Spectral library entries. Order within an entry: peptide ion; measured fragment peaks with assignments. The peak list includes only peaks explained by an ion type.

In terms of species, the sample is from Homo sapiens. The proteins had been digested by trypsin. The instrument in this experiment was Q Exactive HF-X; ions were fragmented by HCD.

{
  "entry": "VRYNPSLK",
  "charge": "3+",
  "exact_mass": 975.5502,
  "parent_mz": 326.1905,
  "peakList": [[120.081, 0.10, "b2-NH3(2+)"], [129.102, 0.32, "y1-H2O"], [130.086, 0.26, "y1-NH3"], [136.076, 1.00, "Imm-Y"], [147.113, 0.46, "y1"], [210.124, 0.09, "b3(2+)"], [222.644, 0.09, "y4(2+)"], [239.150, 0.09, "b2-NH3"], [256.177, 0.12, "b2"], [260.196, 0.06, "y2"], [347.229, 0.08, "y3"], [391.245, 0.04, "a3"], [419.239, 0.06, "b3"], [444.282, 0.07, "y4"], [533.284, 0.05, "b4"]]
}
Assignment confidence: secure, 99%